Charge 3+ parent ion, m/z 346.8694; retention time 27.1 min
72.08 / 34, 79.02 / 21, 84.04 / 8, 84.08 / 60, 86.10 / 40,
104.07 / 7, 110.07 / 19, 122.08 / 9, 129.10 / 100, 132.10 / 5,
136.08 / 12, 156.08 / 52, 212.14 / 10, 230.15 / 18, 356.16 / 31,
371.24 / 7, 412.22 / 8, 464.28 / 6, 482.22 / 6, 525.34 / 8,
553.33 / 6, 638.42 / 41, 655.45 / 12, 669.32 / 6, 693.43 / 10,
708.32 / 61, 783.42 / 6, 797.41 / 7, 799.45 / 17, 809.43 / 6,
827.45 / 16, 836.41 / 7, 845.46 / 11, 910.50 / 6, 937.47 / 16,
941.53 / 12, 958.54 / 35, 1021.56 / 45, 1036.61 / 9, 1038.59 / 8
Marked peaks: 84.04 [imm. E-H2O], 84.08 [imm. K-NH3], 86.10 [imm. L/I], 110.07 [imm. H], 156.08 [y1], 356.16 [y3], 553.33 [b5-NH3], 669.32 [y6], 797.41 [y7], 910.50 [y8], 1038.59 [precursor]
Ranked matches:
#1 KLKEAIAEH, 99%
Molecular formula: C46H79N13O14
Calculated monoisotopic mass: 1037.5869 Da
Mass error: -0.6 ppm
Backbone bonds with an ion: 5 of 8
Observed mass: 1037.586 Da
Order taken from the database: E4-I6, A7-E8

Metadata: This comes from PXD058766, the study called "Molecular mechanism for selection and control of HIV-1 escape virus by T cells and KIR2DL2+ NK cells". The study covers Homo sapiens and Human immunodeficiency virus 1. Sample conditions: strain: CD4.221-C*12:02; material: B lymphoblastoid cells; treatment: HIV-1 NL4-3 infection; genotype: virus wild type; time: 3 days post infection; extract: HLA class I peptides (W6/32 immunoprecipitation); fraction: even fraction pool. No protease was added before measurement. These spectra were measured on Q Exactive HF.